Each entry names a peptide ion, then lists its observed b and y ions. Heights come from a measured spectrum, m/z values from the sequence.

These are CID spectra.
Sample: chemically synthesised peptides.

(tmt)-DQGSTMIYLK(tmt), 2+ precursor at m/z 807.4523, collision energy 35
345.20	47	b1
376.28	96	y1
448.78	4	y5++
473.26	33	b2
489.36	63	y2
530.28	14	b3
542.82	4	y7++
571.33	7	y8++
617.31	19	b4
652.42	100	y3
718.36	37	b5
765.51	60	y4
849.40	49	b6
896.55	51	y5
962.48	74	b7
997.60	28	y6
1084.63	25	y7
1125.54	65	b8
1141.65	51	y8
1238.63	70	b9
1269.71	33	y9

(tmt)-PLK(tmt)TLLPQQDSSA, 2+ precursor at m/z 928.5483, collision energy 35
440.31	2	b2
507.20	4	y5
562.89	15	b6++
611.42	3	b7++
675.45	9	b8++
732.32	44	y7
739.48	12	b9++
765.44	2	y12++
796.99	43	b10++
797.56	30	b3
840.51	20	b11++
845.40	11	y8
884.02	28	b12++
898.61	16	b4
1011.70	27	b5
1059.53	1	y10
1124.78	100	b6
1349.89	3	b8
1416.79	2	y11

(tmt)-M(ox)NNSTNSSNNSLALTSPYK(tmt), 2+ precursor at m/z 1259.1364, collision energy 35
376.28	14	y1
377.21	4	b1
539.34	7	y2
605.29	4	b3
636.39	100	y3
692.32	5	b4
723.42	74	y4
793.37	5	b5
824.47	68	y5
907.41	11	b6
937.56	60	y6
994.45	7	b7
1008.59	49	y7
1081.48	5	b8
1121.68	9	y8
1195.52	35	b9
1208.71	21	y9
1309.56	7	b10
1322.75	11	y10
1396.60	5	b11
1436.79	9	y11
1509.68	16	b12
1523.83	9	y12
1580.72	28	b13
1610.86	11	y13
1693.80	23	b14
1724.90	9	y14
1794.85	18	b15
1825.95	7	y15
1881.88	19	b16
1912.98	4	y16

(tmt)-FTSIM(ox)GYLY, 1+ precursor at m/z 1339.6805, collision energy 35
377.24	1	b1
478.29	6	b2
565.32	17	b3
678.40	34	b4
825.44	18	b5
882.46	13	b6
963.45	2	y8
1045.52	76	b7
1158.61	100	b8

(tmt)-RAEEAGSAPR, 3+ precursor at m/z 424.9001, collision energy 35
175.12	17	y1
193.64	6	b1++
215.62	4	y4++
229.16	9	b2++
244.13	3	y5++
272.17	19	y2
279.65	26	y6++
293.68	64	b3++
343.21	17	y3
344.17	40	y7++
358.20	51	b4++
386.27	99	b1
393.72	19	b5++
408.70	16	y8++
430.24	7	y4
444.21	4	y9++
457.31	14	b2
465.75	50	b7++
487.26	94	y5
501.26	96	b8++
549.79	21	b9++
558.30	100	y6
586.35	9	b3
687.34	21	y7
887.42	1	y9
930.48	3	b7
1001.52	3	b8

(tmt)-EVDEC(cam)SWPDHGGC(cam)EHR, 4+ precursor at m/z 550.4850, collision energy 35
175.12	1	y1
312.18	1	y2
355.48	7	y9+++
358.15	2	y6++
359.21	4	b1
417.51	11	y10+++
426.68	7	y7++
441.22	2	y3
446.52	7	y11+++
458.28	12	b2
484.19	5	y8++
499.86	20	y12+++
532.72	100	y9++
542.88	4	y13+++
573.31	22	b3
581.22	2	y14+++
601.25	2	y4
614.24	2	y15+++
625.76	31	y10++
658.27	2	y5
669.28	88	y11++
675.61	6	b15+++
702.35	20	b4
715.29	2	y6
742.82	1	b10++
749.29	22	y12++
771.33	5	b11++
813.81	2	y13++
852.35	2	y7
862.38	10	b5
949.41	11	b6

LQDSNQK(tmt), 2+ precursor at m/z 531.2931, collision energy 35
242.15	51	b2
357.18	25	b3
376.28	100	y1
410.72	11	y5++
444.21	16	b4
474.75	56	y6++
504.33	42	y2
558.25	16	b5
618.38	25	y3
686.31	12	b6
705.41	19	y4
820.44	68	y5

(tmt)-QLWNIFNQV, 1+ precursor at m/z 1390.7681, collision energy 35
471.31	16	b2
657.39	26	b3
771.44	77	b4
884.52	96	b5
1031.59	59	b6
1033.55	5	y8
1145.63	53	b7
1273.69	100	b8

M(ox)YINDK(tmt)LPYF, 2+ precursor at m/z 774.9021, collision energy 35
311.11	4	b2
329.15	7	y2
424.19	8	b3
426.20	58	y3
506.29	2	y6++
538.23	3	b4
539.29	14	y4
562.30	5	b7++
563.31	2	y7++
610.83	11	b8++
619.85	4	y8++
653.26	5	b5
692.36	80	b9++
701.38	12	y9++
896.54	8	y5
1010.52	14	b6
1011.57	13	y6
1123.60	100	b7
1125.61	31	y7
1220.65	2	b8
1238.70	4	y8

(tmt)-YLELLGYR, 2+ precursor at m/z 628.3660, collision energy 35
338.18	5	y2
393.23	55	b1
395.20	15	y3
506.32	44	b2
508.29	16	y4
621.37	72	y5
635.36	100	b3
748.44	99	b4
750.41	38	y6
861.53	73	b5
863.50	86	y7
918.55	90	b6
1081.61	30	b7